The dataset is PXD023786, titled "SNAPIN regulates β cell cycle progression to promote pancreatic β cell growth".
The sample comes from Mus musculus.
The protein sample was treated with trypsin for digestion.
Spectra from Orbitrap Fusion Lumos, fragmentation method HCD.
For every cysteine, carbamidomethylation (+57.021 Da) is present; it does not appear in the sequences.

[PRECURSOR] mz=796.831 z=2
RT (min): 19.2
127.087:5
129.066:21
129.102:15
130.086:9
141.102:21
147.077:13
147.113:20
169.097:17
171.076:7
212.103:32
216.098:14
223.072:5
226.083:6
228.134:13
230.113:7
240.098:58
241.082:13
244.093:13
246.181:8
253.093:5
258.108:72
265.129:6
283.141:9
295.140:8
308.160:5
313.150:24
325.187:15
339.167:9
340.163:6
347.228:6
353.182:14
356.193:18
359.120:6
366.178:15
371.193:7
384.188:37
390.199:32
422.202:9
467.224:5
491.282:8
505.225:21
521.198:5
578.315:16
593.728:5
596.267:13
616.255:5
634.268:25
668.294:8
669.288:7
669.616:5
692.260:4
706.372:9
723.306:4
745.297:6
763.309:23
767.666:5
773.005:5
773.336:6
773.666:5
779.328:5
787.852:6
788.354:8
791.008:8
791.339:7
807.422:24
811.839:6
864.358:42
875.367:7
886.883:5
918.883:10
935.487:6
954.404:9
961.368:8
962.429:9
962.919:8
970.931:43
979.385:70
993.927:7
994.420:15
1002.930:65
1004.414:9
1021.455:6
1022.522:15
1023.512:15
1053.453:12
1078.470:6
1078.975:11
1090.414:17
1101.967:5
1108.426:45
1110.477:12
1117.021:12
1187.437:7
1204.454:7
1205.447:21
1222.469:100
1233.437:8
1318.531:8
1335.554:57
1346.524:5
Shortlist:
1. EQINEDTEEDGGEK [almost certain, 99%]
Formula: C62H97N17O32; Calculated monoisotopic mass: 1591.6486 Da; Share of listed intensity explained: 52%; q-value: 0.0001; Protein match: High mobility group nucleosome-binding domain-containing protein 5 (Hmgn5, Q9JL35); Protein positions: 99-112; Taxon: Mus musculus; Observed mass: 1591.647 Da
Ion assignments: 147.113 [y1 +K]; 390.199 [y4 +GGE]; 505.225 [y5 +D]; 634.268 [y6 +E]; 763.309 [y7 +E]; 864.358 [y8 +T]; 979.385 [y9 +D]; 1108.426 [y10 +E]; 1222.469 [y11 +N]; 1335.554 [y12 +I]; 258.108 [b2 +EQ]; 371.193 [b3 +I]; 129.102 [y1-H2O]; 130.086 [y1-NH3]; 616.255 [y6-H2O]; 745.297 [y7-H2O]; 961.368 [y9-H2O]; 1090.414 [y10-H2O]; 1204.454 [y11-H2O]; 1205.447 [y11-NH3]; 1318.531 [y12-NH3]; 723.306 [y13-H2O^2+]; 240.098 [b2-H2O]; 241.082 [b2-NH3]; 353.182 [b3-H2O]; 467.224 [b4-H2O]; 596.267 [b5-H2O]; 230.113 [a2]; 216.098 [internal NE-CO]; 226.083 [internal NE-H2O]; 228.134 [internal IN]; 244.093 [internal NE]; 356.193 [internal QIN]; 359.120 [internal NED]